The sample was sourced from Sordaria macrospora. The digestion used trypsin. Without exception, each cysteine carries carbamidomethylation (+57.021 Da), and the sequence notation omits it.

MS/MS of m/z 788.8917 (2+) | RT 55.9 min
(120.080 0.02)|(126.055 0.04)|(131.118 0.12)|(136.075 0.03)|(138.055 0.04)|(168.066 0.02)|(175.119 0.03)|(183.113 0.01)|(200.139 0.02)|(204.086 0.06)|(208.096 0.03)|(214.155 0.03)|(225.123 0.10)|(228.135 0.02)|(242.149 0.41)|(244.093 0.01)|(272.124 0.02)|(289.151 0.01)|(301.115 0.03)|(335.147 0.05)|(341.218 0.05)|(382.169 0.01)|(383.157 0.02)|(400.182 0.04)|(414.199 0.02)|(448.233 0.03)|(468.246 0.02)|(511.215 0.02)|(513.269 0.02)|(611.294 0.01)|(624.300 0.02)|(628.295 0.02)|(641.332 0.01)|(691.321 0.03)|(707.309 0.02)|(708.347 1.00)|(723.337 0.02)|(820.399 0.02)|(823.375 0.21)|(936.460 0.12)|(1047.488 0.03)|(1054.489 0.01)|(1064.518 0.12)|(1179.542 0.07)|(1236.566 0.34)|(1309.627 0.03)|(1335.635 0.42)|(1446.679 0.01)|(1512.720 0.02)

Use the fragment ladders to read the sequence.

The 2+ precursor ion, m/z 788.8917, has neutral mass 1575.769 Da.

y ladder, starting at 19.018 for water plus a proton, read from the C-terminus:
y1 175.119: +156.101 = R
y2 335.147: +160.028 = C(+57.02)
y3 448.233: +113.086 = L/I
y4 611.294: +163.061 = Y
y5 708.347: +97.053 = P
y6 823.375: +115.028 = D
y7 936.460: +113.085 = L/I
y8 1064.518: +128.058 = Q
y9 1179.542: +115.024 = D
y10 1236.566: +57.024 = G
y11 1335.635: +99.069 = V
From the final y ion to the whole peptide (MH+): 241.14 = a gap consistent with L/I + Q

Series: b; read from: N-terminus; start: a proton (1.007):
b2 242.149: +241.142 = a gap consistent with L/I + Q
b3 341.218: +99.069 = V
b5 513.269: +172.051 = a gap consistent with D + G

These singly charged ions give only part of the sequence: <241.142>VGDQLDPYLCR. Each L may be isoleucine.

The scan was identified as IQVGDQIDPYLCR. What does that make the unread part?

241.142: IQ, 241.143 by calculation
Peptide mass: 1575.772 Da (calculated).

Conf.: high
Ions assigned:
136.075  Imm-Y
175.119  y1
200.139  int. QV-CO
214.155  a2
225.123  b2-NH3
228.135  int. QV
242.149  b2
244.093  int. DQ
272.124  int. VGD
301.115  int. GDQ
335.147  y2
341.218  b3
400.182  int. QVGD
414.199  int. GDQI
448.233  y3
513.269  b5
611.294  y4
624.300  b6-NH3
691.321  y5-NH3
708.347  y5
823.375  y6
936.460  y7
1047.488  y8-NH3
1064.518  y8
1179.542  y9
1236.566  y10
1335.635  y11
1446.679  y12-NH3